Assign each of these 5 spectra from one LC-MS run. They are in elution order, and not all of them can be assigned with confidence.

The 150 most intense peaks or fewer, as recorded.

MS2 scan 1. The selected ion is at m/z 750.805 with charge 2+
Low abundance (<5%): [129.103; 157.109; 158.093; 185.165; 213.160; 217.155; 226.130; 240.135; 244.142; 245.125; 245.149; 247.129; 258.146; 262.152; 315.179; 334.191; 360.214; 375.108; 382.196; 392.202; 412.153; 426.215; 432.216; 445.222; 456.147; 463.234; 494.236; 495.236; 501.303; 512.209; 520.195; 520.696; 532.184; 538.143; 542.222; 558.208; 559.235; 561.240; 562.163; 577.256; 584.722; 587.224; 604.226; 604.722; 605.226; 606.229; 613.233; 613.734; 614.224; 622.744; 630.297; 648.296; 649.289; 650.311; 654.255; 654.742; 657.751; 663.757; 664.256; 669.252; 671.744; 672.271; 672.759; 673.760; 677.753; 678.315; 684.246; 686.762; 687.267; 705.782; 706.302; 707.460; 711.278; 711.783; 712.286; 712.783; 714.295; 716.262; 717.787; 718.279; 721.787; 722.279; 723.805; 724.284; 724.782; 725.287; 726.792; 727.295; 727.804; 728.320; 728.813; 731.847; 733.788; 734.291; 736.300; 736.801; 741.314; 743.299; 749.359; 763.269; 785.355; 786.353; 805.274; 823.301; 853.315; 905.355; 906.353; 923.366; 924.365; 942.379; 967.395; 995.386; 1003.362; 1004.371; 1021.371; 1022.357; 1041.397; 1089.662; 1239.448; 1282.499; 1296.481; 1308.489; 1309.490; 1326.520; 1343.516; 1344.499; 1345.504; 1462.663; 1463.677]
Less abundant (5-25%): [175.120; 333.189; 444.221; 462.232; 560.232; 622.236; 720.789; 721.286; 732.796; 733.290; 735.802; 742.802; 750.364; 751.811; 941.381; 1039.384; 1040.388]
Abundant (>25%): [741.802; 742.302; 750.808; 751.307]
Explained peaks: 157.109 y1-H2O | 158.093 y1-NH3 | 175.120 y1 | 240.135 b2-H2O | 244.142 y2-H2O | 245.125 y2-NH3 | 258.146 b2 | 262.152 y2 | 315.179 y3-H2O | 333.189 y3 | 334.191 y3 13C | 444.221 y4-H2O | 445.222 y4-H2O 13C | 462.232 y4 | 463.234 y4 13C | 520.195 b8^2+ | 520.696 b8^2+ 13C | 558.208 y9^2+ | 560.232 y5-NH3 | 577.256 y5 | 584.722 b9^2+ | 613.233 y10-H2O^2+ | 613.734 y10-H2O^2+ 13C | 622.236 y10^2+ | 630.297 y6-H2O | 648.296 y6 | 654.742 b11-H2O^2+ | 663.757 b11^2+ | 664.256 b11^2+ 13C | 677.753 y11-H2O^2+ | 686.762 y11^2+ | 687.267 y11^2+ 13C | 716.262 b5 | 741.802 p-H2O^2+ | 742.302 p-H2O^2+ 13C | 742.802 p-H2O^2+ 13C2 | 743.299 p-H2O^2+ 13C3 | 750.808 p^2+ | 751.307 p^2+ 13C | 751.811 p^2+ 13C2 | 785.355 y7 | 786.353 y7 13C | 853.315 b6 | 906.353 b7-H2O | 924.365 b7 | 1021.371 b8-H2O | 1022.357 b8-NH3 | 1039.384 b8 | 1040.388 b8 13C | 1041.397 b8 13C2 | 1239.448 b10 | 1308.489 b11-H2O | 1309.490 b11-H2O 13C
Match: KEQYEHADEASR + a calcium ion in place of two protons (+37.947 Da) (site open)
Estimated probability: 90%

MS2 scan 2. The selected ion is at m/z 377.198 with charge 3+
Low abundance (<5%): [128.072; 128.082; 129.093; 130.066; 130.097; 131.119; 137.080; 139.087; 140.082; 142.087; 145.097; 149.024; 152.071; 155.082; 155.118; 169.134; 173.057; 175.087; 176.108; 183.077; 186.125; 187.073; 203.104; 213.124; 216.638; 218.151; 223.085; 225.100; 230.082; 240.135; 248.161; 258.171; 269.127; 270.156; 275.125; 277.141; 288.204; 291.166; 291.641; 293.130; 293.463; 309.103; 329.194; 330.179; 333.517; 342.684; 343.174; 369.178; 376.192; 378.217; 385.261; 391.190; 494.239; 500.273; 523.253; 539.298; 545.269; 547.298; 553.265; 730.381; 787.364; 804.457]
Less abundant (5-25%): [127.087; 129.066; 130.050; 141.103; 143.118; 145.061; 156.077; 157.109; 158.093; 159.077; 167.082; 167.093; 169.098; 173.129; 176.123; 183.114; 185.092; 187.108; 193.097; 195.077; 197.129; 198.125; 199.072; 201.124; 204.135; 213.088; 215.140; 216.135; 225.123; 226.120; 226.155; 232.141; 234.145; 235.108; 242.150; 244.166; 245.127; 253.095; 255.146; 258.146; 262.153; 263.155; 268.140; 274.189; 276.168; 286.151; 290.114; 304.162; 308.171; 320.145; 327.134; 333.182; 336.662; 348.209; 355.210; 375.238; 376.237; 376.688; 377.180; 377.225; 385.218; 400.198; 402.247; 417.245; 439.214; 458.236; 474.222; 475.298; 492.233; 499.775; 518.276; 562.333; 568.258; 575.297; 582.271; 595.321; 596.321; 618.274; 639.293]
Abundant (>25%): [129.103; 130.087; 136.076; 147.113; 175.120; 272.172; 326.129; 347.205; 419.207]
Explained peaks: 157.109 y1-H2O | 158.093 y1-NH3 | 175.120 y1 | 176.123 y1 13C | 276.168 y2 | 326.129 b2 | 327.134 b2 13C | 329.194 y3-H2O | 330.179 y3-NH3 | 333.517 y8^3+ | 347.205 y3 | 348.209 y3 13C | 439.214 b3 | 475.298 y4 | 499.775 y8^2+ | 500.273 y8^2+ 13C | 562.333 y5 | 568.258 b4 | 804.457 y7
Match: MH(+57.02)LESKATR
Estimated probability: 45%
Alternative assignments: (+57.02)-MHLESKATR (prob. 30%)
These differ only in where the modification sits.

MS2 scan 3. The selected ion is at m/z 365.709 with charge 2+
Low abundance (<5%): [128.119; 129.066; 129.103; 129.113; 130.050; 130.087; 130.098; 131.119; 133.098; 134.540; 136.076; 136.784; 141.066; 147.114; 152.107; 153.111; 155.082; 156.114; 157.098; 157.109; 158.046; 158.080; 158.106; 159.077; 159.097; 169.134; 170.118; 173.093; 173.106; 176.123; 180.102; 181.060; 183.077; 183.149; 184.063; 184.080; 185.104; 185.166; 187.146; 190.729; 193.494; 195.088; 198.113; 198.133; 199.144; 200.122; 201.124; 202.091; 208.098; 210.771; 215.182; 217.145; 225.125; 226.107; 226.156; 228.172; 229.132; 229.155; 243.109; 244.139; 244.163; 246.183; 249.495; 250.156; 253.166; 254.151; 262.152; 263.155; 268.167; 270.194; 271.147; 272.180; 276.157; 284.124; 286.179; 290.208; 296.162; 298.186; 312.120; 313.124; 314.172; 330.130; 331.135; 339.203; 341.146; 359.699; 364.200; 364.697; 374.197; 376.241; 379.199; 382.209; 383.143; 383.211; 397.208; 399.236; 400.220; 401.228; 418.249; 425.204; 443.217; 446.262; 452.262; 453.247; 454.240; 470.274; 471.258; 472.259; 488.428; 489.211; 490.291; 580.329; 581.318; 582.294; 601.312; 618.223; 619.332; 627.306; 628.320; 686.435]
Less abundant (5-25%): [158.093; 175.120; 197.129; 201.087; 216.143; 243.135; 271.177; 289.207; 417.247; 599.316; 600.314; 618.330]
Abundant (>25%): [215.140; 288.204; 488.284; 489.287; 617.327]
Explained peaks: 129.066 int. AG | 129.103 y1-H2O | 130.087 y1-NH3 | 147.114 y1 | 173.093 int. EA-CO | 183.077 int. EA-H2O | 184.080 int. EA-H2O 13C | 201.087 int. EA | 202.091 int. EA 13C | 215.140 a2 | 216.143 a2 13C | 217.145 a2 13C2 | 225.125 b2-H2O | 228.172 y2-H2O | 229.155 y2-NH3 | 243.109 int. AGN | 243.135 b2 | 244.139 b2 13C | 246.183 y2 | 286.179 a3 | 296.162 b3-H2O | 314.172 b3 | 399.236 y4-H2O | 400.220 y4-NH3 | 417.247 y4 | 418.249 y4 13C | 471.258 y5-NH3 | 472.259 y5-NH3 13C | 488.284 y5 | 489.287 y5 13C | 490.291 y5 13C2 | 599.316 y6-H2O | 600.314 y6-H2O 13C | 601.312 y6-H2O 13C2 | 617.327 y6 | 618.330 y6 13C | 619.332 y6 13C2
Match: LEAGNVK
Estimated probability: 95%

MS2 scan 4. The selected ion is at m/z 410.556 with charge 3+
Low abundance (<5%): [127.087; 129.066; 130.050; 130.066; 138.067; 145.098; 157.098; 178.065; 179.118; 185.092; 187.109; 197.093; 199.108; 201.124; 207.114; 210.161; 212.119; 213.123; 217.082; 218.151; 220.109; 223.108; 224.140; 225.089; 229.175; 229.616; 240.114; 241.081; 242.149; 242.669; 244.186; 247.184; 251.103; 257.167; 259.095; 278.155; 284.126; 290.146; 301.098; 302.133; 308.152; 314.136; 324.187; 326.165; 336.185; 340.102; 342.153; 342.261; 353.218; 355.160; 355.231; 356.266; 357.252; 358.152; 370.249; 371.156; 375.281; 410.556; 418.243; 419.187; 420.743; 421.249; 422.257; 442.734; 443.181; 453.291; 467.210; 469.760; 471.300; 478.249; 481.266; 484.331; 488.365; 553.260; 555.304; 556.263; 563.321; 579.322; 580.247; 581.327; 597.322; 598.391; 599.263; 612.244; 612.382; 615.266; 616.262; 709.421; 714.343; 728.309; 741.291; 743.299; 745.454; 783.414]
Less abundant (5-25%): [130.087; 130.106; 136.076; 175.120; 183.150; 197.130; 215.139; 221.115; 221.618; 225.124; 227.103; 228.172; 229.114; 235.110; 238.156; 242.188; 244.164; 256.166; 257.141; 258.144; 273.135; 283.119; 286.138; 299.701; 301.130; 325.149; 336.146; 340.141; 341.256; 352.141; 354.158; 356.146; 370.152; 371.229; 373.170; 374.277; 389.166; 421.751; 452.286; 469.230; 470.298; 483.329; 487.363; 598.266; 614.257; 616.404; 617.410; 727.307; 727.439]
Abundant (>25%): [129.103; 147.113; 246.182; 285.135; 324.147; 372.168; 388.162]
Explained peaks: 129.103 y1-H2O | 130.087 y1-NH3 | 147.113 y1 | 228.172 y2-H2O | 229.175 y2-H2O 13C | 244.186 y4^2+ | 246.182 y2 | 247.184 y2 13C | 273.135 a2 | 283.119 b2-H2O | 299.701 y5-H2O^2+ | 301.130 b2 | 302.133 b2 13C | 314.136 int. SPE | 341.256 int. LKV | 342.261 int. LKV 13C | 353.218 int. ELK-H2O | 356.146 int. PEE | 356.266 y3-H2O | 357.252 y3-NH3 | 370.152 b3-H2O | 371.156 b3-H2O 13C | 371.229 int. ELK | 374.277 y3 | 375.281 y3 13C | 388.162 b3 | 389.166 b3 13C | 410.556 p^3+ | 421.751 y7^2+ | 422.257 y7^2+ 13C | 443.181 int. SPEE | 467.210 b4-H2O | 469.230 int. PEEL | 470.298 int. ELKV | 471.300 int. ELKV 13C | 487.363 y4 | 488.365 y4 13C | 597.322 int. PEELK | 598.391 y5-H2O | 614.257 b5 | 615.266 b5 13C | 616.404 y5 | 617.410 y5 13C | 727.439 y6-H2O | 743.299 b6 | 745.454 y6
Match: H(+15.99)FSPEELKVK
Estimated probability: 50%
Alternative assignments: HFSP(+15.99)EELKVK (prob. 15%)
These differ only in where the modification sits.

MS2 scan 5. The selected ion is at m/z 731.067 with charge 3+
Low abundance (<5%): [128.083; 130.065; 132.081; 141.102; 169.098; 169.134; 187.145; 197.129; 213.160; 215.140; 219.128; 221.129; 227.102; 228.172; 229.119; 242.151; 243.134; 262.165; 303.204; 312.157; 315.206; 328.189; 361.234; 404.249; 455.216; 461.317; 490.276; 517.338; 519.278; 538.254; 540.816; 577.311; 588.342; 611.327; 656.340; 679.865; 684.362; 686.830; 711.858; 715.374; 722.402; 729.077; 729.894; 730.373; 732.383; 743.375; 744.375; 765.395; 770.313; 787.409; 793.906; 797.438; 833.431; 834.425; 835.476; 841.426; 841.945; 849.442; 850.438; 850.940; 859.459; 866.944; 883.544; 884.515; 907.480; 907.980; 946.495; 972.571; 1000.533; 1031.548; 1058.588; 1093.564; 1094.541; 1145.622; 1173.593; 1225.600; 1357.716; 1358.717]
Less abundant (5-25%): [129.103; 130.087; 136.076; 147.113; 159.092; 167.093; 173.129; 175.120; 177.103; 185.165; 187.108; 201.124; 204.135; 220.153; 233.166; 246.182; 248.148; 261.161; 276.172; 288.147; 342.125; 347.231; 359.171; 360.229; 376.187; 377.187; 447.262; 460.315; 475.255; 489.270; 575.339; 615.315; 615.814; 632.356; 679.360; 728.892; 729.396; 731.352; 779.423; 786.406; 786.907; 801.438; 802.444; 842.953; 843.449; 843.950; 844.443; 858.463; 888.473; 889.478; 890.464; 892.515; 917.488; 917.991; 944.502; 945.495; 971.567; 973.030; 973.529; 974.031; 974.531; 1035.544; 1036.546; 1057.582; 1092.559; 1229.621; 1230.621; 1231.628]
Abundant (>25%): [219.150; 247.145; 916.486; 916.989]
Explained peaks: 129.103 y1-H2O | 130.087 y1-NH3 | 147.113 y1 | 173.129 int. TV-CO | 185.165 int. VI-CO | 187.145 int. LT-CO | 197.129 int. LT-H2O | 201.124 int. TV | 213.160 int. VI | 215.140 int. LT | 219.150 a2 | 220.153 a2 13C | 227.102 int. PE | 228.172 y2-H2O | 229.119 int. LD | 233.166 int. IF-CO | 246.182 y2 | 247.145 b2 | 248.148 b2 13C | 261.161 int. IF | 262.165 int. IF 13C | 328.189 int. LDV | 347.231 y3 | 360.229 b3 | 361.234 b3 13C | 376.187 int. FLD | 377.187 int. FLD 13C | 455.216 int. PEDL | 460.315 y4 | 461.317 y4 13C | 475.255 int. FLDV | 489.270 int. IFLD | 490.276 int. IFLD 13C | 575.339 y5 | 611.327 y15^3+ | 615.315 y10^2+ | 615.814 y10^2+ 13C | 679.360 y11^2+ | 679.865 y11^2+ 13C | 728.892 y12^2+ | 729.396 y12^2+ 13C | 729.894 y12^2+ 13C2 | 786.406 y13^2+ | 786.907 y13^2+ 13C | 787.409 y13^2+ 13C2 | 801.438 y7 | 802.444 y7 13C | 842.953 y14^2+ | 843.449 y14^2+ 13C | 843.950 y14^2+ 13C2 | 888.473 y8 | 889.478 y8 13C | 907.480 y15-H2O^2+ | 907.980 y15-H2O^2+ 13C | 916.486 y15^2+ | 916.989 y15^2+ 13C | 917.488 y15^2+ 13C2 | 917.991 y15^2+ 13C3 | 973.030 y16^2+ | 973.529 y16^2+ 13C | 974.031 y16^2+ 13C2 | 974.531 y16^2+ 13C3 | 1035.544 y9 | 1036.546 y9 13C | 1229.621 y10 | 1230.621 y10 13C | 1231.628 y10 13C2 | 1357.716 y11 | 1358.717 y11 13C
Match: FVIFLDVKH(+57.02)FSPEDLTVK
Estimated probability: 70%

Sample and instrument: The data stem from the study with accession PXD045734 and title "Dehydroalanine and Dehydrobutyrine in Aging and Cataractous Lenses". The sample was obtained from Homo sapiens. The sample: material: lens fiber cells; extract: urea-insoluble fraction. enzyme=trypsin. Spectra were recorded on Q Exactive using HCD fragmentation.